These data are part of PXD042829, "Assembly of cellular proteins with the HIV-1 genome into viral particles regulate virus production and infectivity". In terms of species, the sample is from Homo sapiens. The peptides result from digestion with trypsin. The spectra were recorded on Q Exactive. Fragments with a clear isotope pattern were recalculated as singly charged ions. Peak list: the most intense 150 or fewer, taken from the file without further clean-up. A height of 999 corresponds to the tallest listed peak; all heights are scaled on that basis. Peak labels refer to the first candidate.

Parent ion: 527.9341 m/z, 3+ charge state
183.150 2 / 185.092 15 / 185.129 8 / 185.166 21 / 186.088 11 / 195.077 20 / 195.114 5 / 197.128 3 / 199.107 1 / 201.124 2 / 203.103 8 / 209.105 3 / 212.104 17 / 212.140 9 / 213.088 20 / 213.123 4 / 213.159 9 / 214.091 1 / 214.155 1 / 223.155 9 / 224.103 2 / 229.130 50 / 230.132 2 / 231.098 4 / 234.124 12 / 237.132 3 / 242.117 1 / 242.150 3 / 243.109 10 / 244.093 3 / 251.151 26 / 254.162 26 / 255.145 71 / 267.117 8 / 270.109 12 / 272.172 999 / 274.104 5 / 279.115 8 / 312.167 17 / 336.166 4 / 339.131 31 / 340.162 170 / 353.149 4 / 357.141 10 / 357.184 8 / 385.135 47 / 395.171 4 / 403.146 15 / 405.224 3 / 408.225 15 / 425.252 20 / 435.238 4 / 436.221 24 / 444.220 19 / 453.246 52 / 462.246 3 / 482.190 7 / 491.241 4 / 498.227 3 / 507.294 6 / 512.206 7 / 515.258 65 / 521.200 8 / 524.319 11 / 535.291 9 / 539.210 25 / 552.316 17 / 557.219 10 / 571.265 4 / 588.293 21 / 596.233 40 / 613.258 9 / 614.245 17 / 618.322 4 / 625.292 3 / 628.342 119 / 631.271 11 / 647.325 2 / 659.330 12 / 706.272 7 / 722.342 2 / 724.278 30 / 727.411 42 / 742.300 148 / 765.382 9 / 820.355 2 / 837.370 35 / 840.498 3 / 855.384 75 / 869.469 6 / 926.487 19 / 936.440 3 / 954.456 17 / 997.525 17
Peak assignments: 272.17 is y2, 444.22 is y4, 515.26 is y5, 628.34 is y6, 727.41 is y7, 840.50 is y8, 231.10 is b2, 403.15 is b4, 557.22 is b6, 614.25 is b7, 742.30 is b8, 855.38 is b9, 954.46 is b10, 254.16 is y2-H2O, 255.15 is y2-NH3, 498.23 is y5-NH3, 213.09 is b2-H2O, 270.11 is b3-H2O, 385.14 is b4-H2O, 482.19 is b5-H2O, 539.21 is b6-H2O, 596.23 is b7-H2O, 837.37 is b9-H2O, 936.44 is b10-H2O, 203.10 is a2, 185.13 is int(LA), 185.17 is int(LV-CO), 186.09 is int(GQ), 212.10 is int(PGG), 213.16 is int(LV), 214.16 is int(QL-CO), 242.15 is int(QL), 243.11 is int(GGQ), 244.09 is int(AGD), 274.10 is int(TGD), 340.16 is int(PGGQ), 453.25 is int(PGGQL), 552.32 is int(PGGQLV), 214.09 is b2-H2O 13C
ID: ETGDPGGQLVLAGDPR (prob. 99%)
Chemical formula: C66H108N20O25; Calculated mass: 1580.7794 Da; Error: +0.6 ppm; Intensity explained: 80%; Bonds covered: 10 of 15; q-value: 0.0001; Residues whose order the peaks leave open: E1-T2, G3-D4, P5-G6, G13-D14, P15-R16